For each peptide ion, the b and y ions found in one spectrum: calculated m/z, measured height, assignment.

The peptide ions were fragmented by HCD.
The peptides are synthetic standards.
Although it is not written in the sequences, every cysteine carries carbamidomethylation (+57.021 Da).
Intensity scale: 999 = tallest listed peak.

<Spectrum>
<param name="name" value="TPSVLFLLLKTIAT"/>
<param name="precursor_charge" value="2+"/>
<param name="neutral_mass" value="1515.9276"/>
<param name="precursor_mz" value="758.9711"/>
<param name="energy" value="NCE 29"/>
<mass_to_charge>1213.755 1132.734 1112.708 1019.650 872.582 871.529 699.442 645.361 607.381 556.858 533.329 498.292 405.234 385.208 286.140 199.108 191.103 120.066</mass_to_charge>
<intensity>509 396 226 565 584 641 189 867 754 207 829 999 226 811 641 565 471 434</intensity>
<annotation>"b11" "y10" "b10" "y9" "y8" "b8" "b13++" "b6" "b11++" "b10++" "y5" "b5" "y4" "b4" "b3" "b2" "y2" "y1"</annotation>
</Spectrum>

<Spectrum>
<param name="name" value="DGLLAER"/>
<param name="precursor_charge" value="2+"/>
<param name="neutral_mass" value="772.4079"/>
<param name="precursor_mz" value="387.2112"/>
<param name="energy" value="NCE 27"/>
<mass_to_charge>658.388 601.367 488.283 375.199 304.162 301.187 286.140 244.645 175.119 173.056</mass_to_charge>
<intensity>20 80 999 599 70 10 210 30 110 80</intensity>
<annotation>"y6" "y5" "y4" "y3" "y2" "y5++" "b3" "y4++" "y1" "b2"</annotation>
</Spectrum>

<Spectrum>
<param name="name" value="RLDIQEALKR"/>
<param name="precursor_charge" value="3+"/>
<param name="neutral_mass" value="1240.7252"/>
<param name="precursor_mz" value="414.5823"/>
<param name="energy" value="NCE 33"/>
<mass_to_charge>826.442 755.405 744.436 626.362 616.378 543.319 498.303 487.335 429.264 416.298 385.219 303.214 270.192 244.171 208.653 175.119</mass_to_charge>
<intensity>30 110 70 230 390 20 400 330 20 240 999 170 60 50 20 500</intensity>
<annotation>"b7" "b6" "y6" "b5" "y5" "y9++" "b4" "y4" "y7++" "y3" "b3" "y2" "b2" "y4++" "y3++" "y1"</annotation>
</Spectrum>

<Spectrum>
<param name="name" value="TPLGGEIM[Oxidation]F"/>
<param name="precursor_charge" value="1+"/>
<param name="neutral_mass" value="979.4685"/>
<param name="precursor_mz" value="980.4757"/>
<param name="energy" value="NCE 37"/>
<mass_to_charge>668.361 555.277 426.235 369.213 313.122 312.192 199.108 166.086</mass_to_charge>
<intensity>200 999 619 250 789 480 579 60</intensity>
<annotation>"b7" "b6" "b5" "b4" "y2" "b3" "b2" "y1"</annotation>
</Spectrum>

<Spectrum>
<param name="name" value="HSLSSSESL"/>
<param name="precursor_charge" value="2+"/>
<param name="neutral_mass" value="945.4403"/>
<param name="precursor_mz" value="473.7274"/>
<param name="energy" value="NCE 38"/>
<mass_to_charge>815.353 728.321 599.278 512.246 425.214 338.182 225.098 219.134 132.102 110.071</mass_to_charge>
<intensity>40 170 150 140 230 310 999 849 999 789</intensity>
<annotation>"b8" "b7" "b6" "b5" "b4" "b3" "b2" "y2" "y1" "H immonium"</annotation>
</Spectrum>